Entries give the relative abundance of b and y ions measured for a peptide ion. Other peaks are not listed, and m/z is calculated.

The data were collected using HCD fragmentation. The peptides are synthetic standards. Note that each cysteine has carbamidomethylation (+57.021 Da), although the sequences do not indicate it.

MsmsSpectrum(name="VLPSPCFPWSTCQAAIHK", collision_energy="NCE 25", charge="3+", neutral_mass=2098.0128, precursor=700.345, mz=[147.11, 213.16, 284.17, 310.21, 414.21, 464.74, 468.29, 508.25, 539.33, 649.82, 723.35, 803.37, 827.42, 851.90, 895.41, 928.47, 943.94, 1015.50, 1298.63, 1445.70], height=[3, 17, 4, 1, 1, 1, 2, 3, 1, 11, 3, 2, 4, 78, 14, 5, 100, 6, 10, 1], assignment=["y1", "b2", "y2", "b3", "y7++", "y8++", "y4", "y9++", "y5", "y11++", "y12++", "y13++", "y7", "y14++", "y15++", "y8", "y16++", "y9", "y11", "y12"])

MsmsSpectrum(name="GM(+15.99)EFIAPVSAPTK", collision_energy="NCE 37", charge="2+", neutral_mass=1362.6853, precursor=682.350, mz=[147.11, 205.06, 248.16, 334.11, 345.21, 350.21, 416.25, 481.18, 503.28, 594.26, 602.35, 699.40, 770.44, 883.52, 1030.59, 1159.64], height=[10, 54, 10, 48, 100, 3, 21, 9, 30, 1, 4, 67, 51, 21, 9, 6], assignment=["y1", "b2", "y2", "b3", "y3", "y7++", "y4", "b4", "y5", "b5", "y6", "y7", "y8", "y9", "y10", "y11"])

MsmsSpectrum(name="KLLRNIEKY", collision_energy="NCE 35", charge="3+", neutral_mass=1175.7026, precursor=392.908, mz=[182.08, 242.19, 256.19, 310.18, 313.21, 355.27, 369.75, 434.27, 439.22, 468.27, 498.32, 511.37, 524.81, 625.41, 666.35, 738.50, 867.54, 935.53], height=[100, 4, 1, 48, 5, 3, 5, 20, 8, 50, 14, 2, 83, 6, 2, 5, 43, 3], assignment=["y1", "b2", "b4++", "y2", "b5++", "b3", "b6++", "b7++", "y3", "y7++", "b8++", "b4", "y8++", "b5", "y5", "b6", "b7", "y7"])

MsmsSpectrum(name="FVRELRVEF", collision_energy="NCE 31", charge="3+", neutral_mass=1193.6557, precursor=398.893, mz=[166.09, 401.24, 450.77, 474.77, 515.30, 524.30, 532.29, 550.30, 645.37, 792.43], height=[42, 77, 50, 26, 70, 100, 10, 6, 7, 5], assignment=["y1", "b6++", "b7++", "y7++", "b8++", "y8++", "b4", "y4", "b5", "y6"])

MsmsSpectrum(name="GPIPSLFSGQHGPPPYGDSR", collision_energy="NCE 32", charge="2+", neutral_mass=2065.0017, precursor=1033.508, mz=[155.08, 175.12, 262.15, 268.17, 434.20, 565.33, 677.81, 694.32, 712.40, 751.34, 791.37, 807.89, 851.40, 888.42, 899.93, 945.44, 946.45, 956.47, 984.51, 1082.50, 1121.57, 1178.60, 1267.58, 1354.61, 1501.68, 1798.85], height=[14, 4, 26, 5, 2, 2, 1, 5, 1, 3, 10, 4, 1, 25, 100, 29, 10, 4, 1, 16, 8, 8, 5, 8, 6, 2], assignment=["b2", "y1", "y2", "b3", "y4", "b6", "y13++", "y6", "b7", "y14++", "y7", "y15++", "y16++", "y8", "y17++", "y9", "b19++", "y18++", "b10", "y10", "b11", "b12", "y12", "y13", "y14", "y17"])

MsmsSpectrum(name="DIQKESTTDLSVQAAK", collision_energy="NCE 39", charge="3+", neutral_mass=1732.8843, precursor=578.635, mz=[147.11, 218.15, 229.12, 243.14, 289.19, 357.18, 417.25, 485.27, 516.31, 603.35, 614.31, 701.35, 716.43, 831.46, 932.50, 1018.47], height=[93, 27, 36, 10, 50, 17, 35, 5, 39, 100, 25, 14, 29, 24, 6, 13], assignment=["y1", "y2", "b2", "b4++", "y3", "b3", "y4", "b4", "y5", "y6", "b5", "b6", "y7", "y8", "y9", "b9"])

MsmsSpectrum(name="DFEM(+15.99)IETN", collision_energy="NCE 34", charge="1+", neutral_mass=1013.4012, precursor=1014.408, mz=[133.06, 234.11, 263.10, 363.15, 392.15, 476.24, 539.18, 652.26, 781.31], height=[7, 13, 41, 2, 100, 1, 90, 9, 2], assignment=["y1", "y2", "b2", "y3", "b3", "y4", "b4", "b5", "b6"])

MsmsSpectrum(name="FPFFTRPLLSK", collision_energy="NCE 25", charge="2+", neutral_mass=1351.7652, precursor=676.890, mz=[147.11, 234.14, 245.13, 347.23, 392.20, 460.31, 481.30, 503.78, 539.27, 554.83, 557.37, 560.32, 603.36, 640.31, 713.47, 796.41, 814.51, 961.58, 1006.55, 1108.65, 1119.64, 1205.70, 1206.67], height=[7, 18, 19, 4, 10, 1, 1, 1, 4, 22, 8, 6, 100, 1, 4, 7, 11, 13, 3, 22, 11, 2, 6], assignment=["y1", "y2", "b2", "y3", "b3", "y4", "y8++", "b8++", "b4", "y9++", "y5", "b9++", "y10++", "b5", "y6", "b6", "y7", "y8", "b8", "y9", "b9", "y10", "b10"])

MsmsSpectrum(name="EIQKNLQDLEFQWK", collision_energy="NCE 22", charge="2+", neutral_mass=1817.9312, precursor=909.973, mz=[333.19, 371.19, 461.25, 499.29, 608.32, 724.88, 726.41, 737.36, 788.91, 845.45, 850.45, 965.47, 969.50, 1082.58, 1093.53, 1206.62, 1211.63, 1320.66, 1358.70, 1448.75, 1486.75], height=[47, 29, 11, 10, 56, 43, 8, 30, 100, 50, 50, 35, 43, 15, 38, 17, 34, 75, 9, 26, 31], assignment=["y2", "b3", "y3", "b4", "y4", "y11++", "b6", "y5", "y12++", "y13++", "y6", "y7", "b8", "b9", "y8", "y9", "b10", "y10", "b11", "y11", "b12"])

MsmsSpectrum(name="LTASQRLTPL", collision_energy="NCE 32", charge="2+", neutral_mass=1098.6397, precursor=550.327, mz=[132.10, 215.14, 229.15, 329.19, 330.20, 373.21, 385.73, 436.25, 484.78, 599.39, 657.37, 727.45, 770.45, 814.48, 871.50, 885.52, 968.55, 986.56], height=[1, 17, 100, 2, 5, 1, 1, 1, 2, 4, 21, 7, 9, 30, 61, 82, 3, 29], assignment=["y1", "b2", "y2", "b6++", "y3", "b4", "b7++", "b8++", "b9++", "y5", "b6", "y6", "b7", "y7", "b8", "y8", "b9", "y9"])